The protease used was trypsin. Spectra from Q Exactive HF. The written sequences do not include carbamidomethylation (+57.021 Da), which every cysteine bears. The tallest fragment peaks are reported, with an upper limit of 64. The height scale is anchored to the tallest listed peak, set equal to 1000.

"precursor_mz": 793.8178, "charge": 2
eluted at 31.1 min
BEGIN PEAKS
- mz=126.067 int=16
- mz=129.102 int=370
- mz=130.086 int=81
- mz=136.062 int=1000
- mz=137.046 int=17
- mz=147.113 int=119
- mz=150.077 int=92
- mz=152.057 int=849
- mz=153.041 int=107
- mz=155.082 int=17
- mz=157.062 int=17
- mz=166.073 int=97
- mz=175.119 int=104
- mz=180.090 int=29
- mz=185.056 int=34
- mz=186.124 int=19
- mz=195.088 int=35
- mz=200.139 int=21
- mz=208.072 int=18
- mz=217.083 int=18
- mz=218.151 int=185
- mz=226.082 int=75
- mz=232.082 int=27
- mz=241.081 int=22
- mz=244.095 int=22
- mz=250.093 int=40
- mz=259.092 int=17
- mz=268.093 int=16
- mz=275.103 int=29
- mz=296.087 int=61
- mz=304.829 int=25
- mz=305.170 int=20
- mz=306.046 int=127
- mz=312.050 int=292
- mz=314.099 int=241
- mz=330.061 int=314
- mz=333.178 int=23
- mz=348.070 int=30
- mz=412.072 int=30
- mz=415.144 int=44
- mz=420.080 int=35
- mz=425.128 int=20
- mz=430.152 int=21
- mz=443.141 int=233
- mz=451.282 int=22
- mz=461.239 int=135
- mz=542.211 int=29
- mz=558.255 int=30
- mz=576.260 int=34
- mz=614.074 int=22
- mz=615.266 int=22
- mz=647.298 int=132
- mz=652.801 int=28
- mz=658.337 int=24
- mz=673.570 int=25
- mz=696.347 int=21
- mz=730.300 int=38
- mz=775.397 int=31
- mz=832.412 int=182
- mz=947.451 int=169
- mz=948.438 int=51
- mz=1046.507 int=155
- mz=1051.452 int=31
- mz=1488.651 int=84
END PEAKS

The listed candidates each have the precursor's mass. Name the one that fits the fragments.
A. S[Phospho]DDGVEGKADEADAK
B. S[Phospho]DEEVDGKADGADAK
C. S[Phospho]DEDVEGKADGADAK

B

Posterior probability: 0.99
Fragment ions: 147.113 is y1, 218.151 is y2, 333.178 is y3, 461.239 is y5, 576.260 is y6, 647.298 is y7, 775.397 is y8, 832.412 is y9, 947.451 is y10, 1046.507 is y11, 652.801 is y13(2+), 412.072 is b3, 129.102 is y1-H2O, 130.086 is y1-NH3, 200.139 is y2-H2O, 558.255 is y6-H2O, 185.056 is b2-H3PO4, 314.099 is b3-H3PO4, 443.141 is b4-H3PO4, 542.211 is b5-H3PO4, 244.095 is int. ADG